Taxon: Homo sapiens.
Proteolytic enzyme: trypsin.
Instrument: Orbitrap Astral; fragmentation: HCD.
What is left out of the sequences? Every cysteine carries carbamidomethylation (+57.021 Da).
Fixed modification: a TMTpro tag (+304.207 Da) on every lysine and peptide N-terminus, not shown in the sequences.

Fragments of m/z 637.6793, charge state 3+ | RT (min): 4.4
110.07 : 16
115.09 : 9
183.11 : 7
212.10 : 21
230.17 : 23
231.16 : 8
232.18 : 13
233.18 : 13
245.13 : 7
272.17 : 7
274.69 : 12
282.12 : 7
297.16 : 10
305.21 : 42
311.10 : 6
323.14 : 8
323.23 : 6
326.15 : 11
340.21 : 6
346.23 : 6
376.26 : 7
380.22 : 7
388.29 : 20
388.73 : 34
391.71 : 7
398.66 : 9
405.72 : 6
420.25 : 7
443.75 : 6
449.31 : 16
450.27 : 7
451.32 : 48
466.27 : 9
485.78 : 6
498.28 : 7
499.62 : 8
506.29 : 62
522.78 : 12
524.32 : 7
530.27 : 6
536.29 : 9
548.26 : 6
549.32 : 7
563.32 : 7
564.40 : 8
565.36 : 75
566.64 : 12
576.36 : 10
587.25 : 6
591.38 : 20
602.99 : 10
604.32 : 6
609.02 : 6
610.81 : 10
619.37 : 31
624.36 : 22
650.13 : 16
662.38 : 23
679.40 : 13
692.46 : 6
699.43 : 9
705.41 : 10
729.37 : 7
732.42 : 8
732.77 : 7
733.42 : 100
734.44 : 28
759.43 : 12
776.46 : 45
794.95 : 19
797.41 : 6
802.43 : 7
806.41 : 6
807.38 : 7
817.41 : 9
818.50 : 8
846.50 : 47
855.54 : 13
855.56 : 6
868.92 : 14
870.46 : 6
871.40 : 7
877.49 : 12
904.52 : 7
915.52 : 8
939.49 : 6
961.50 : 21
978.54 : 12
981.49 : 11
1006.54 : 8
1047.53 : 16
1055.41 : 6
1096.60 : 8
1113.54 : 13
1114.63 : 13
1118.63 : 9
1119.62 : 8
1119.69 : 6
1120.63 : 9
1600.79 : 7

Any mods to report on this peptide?
No, none to report.

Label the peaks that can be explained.
y1 +K (451.32) | y2 +N (565.36) | y3 +N (679.40) | y3++ (340.21) | y4 +P (776.46) | y4++ (388.73) | b3 +GSG (506.29) | b4 +L (619.37) | b5 +N (733.42) | b6 +L (846.50) | b7 +C (1006.54) | y3-NH3 (662.38) | y4-NH3 (759.43) | y4-NH3++ (380.22) | y6-H2O (1047.53) | a4 (591.38) | a6 (818.50) | a7 (978.54) | int(PNN) (326.15) | whole tag (305.21)

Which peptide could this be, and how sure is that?
1. GSGLNLCEPNNK (confidence 99%)

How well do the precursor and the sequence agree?
Theory gives m/z 637.6798; the error is then -0.8 ppm.

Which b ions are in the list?
b3, b4, b5, b6 and b7.

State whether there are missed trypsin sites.
No missed sites.

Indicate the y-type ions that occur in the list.
y1, y2, y3 and y4.